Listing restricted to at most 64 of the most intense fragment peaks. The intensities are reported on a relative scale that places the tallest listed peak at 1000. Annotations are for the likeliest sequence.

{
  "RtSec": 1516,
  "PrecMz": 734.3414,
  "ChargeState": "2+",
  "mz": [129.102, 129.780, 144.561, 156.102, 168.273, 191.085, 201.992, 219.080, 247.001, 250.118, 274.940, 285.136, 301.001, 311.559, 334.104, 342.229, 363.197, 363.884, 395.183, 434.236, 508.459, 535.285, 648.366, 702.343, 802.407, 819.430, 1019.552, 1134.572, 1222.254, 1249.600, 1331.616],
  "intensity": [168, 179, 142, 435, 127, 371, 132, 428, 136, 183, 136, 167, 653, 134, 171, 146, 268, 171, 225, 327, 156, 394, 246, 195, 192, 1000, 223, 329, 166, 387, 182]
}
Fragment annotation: 363.197: y3 +STR, 434.236: y4 +A, 535.285: y5 +T, 648.366: y6 +L, 819.430: y8 +GN, 1019.552: y9 +K[+72.0211], 1134.572: y10 +D, 1249.600: y11 +D, 219.080: b2 +M[+15.9949]A, 334.104: b3 +D, 802.407: y8-NH3, 191.085: a2, 702.343: precursor-CH4SO++
Candidate sequences:
1) M[+15.9949]ADDK[+72.0211]GNLTASTR | probable
Elemental formula: C57H98N18O25S | Precursor mass error: +0.8 ppm | Bond coverage: 8 of 12 | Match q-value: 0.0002 | Precursor neutral mass: 1466.668 Da | Order taken from the database: M1-A2, G6-N7, S11-R13

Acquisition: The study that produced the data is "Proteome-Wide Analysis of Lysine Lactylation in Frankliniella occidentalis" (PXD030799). The biological material was derived from Frankliniella sp. BIOUG14947-G11. Survey of lysine lactylation across the proteome of the western flower thrips, a vector of plant viruses. Whole thrips proteins were digested and lactylated peptides were enriched with an anti-lactyllysine antibody; there are no experimental groups. Experimental condition: material: whole insect; extract: anti-lactyllysine immunoaffinity enrichment. Digestion enzyme: trypsin. Instrument and fragmentation method: Q Exactive HF, HCD.